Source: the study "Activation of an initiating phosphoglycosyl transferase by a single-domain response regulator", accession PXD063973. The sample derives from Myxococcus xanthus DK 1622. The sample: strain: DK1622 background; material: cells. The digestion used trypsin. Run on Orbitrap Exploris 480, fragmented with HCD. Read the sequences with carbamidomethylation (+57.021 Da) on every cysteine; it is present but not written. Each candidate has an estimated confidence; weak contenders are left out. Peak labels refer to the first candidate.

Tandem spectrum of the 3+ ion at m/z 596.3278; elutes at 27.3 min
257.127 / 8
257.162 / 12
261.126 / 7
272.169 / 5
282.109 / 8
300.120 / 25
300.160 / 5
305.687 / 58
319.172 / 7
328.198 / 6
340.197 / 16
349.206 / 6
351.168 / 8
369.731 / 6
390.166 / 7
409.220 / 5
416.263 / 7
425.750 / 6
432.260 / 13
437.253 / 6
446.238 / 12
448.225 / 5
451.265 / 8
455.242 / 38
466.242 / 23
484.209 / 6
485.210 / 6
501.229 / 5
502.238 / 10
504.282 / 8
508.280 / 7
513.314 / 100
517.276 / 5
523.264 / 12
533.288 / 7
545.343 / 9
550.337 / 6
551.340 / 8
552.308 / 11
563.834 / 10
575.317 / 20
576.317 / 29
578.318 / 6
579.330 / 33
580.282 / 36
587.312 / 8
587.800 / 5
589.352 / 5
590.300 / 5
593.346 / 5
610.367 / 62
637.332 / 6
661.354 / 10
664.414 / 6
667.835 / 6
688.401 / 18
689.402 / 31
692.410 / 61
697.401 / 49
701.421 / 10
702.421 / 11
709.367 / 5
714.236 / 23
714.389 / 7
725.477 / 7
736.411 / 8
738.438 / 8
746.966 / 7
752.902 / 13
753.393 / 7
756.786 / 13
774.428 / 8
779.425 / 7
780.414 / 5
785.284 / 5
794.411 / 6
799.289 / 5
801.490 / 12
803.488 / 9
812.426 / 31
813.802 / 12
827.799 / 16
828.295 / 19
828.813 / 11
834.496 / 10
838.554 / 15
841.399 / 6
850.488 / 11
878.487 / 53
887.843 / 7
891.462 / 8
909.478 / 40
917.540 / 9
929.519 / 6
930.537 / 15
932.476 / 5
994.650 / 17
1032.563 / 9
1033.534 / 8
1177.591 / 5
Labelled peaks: y4+ 416.263 | y5+ +P 513.314 | y5++ 257.162 | y6+ +P 610.367 | y6++ 305.687 | y7+ +S 697.401 | y7++ 349.206 | y8+ +D 812.426 | y9+ +P 909.478 | y9++ 455.242 | b5+ 466.242 | b6+ +L 579.330 | b7+ +L 692.410 | b8+ +W 878.487 | b11+ +PDS 1177.591 | y3-NH3+ 328.198 | y6-NH3+ 593.346 | y7-H2O++ 340.197 | y8-H2O+ 794.411 | y9-H2O+ 891.462 | y9-H2O++ 446.238 | b5-H2O+ 448.225 | a7+ 664.414 | a8+ 850.488 | PDS-H2O internal 282.109 | PDS internal 300.120 | VSHL internal 437.253 | SHLL internal 451.265
Peptide: AAVSHLLWPDSPPAAVR (90%)
Molecular formula: C82H127N23O22; Calculated monoisotopic mass: 1785.9526 Da; Mass error: +5.0 ppm; Matched intensity: 50%; Bonds covered: 9 of 16; Organism: Myxococcus xanthus; Precursor neutral mass: 1785.962 Da; Stretches of unproven order: A1-H5, A14-R17
Another precursor seems to contribute: SADNLIASLER (2+), giving b5+ 501.229 | y4+ 504.282 | y5+ 575.317 | y6+ 688.401